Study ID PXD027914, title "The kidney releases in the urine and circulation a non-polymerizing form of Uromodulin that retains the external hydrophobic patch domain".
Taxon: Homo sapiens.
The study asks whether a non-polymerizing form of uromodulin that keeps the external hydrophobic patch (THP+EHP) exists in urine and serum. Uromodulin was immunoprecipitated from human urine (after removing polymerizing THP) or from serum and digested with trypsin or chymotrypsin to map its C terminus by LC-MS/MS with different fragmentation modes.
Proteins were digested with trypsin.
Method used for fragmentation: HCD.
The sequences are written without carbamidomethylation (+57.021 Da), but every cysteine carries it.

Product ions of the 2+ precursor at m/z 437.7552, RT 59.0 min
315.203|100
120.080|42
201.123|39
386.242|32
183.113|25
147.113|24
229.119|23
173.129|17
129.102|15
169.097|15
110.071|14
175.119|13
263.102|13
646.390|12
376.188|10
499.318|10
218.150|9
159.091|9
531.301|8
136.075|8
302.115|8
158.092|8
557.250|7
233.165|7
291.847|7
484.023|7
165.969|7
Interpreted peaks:
147.113: y1
218.150: y2
315.203: y3
386.242: y4
499.318: y5
646.390: y6
229.119: b2
376.188: b3
129.102: y1-H2O
201.123: a2
169.097: AP internal
263.102: DF internal
120.080: imm(F)
Ranking:
1) LDFLAPAK - secure, 99%
Formula: C42H67N9O11 | Neutral mass: 873.496 Da | Termini: one end was not made by the enzyme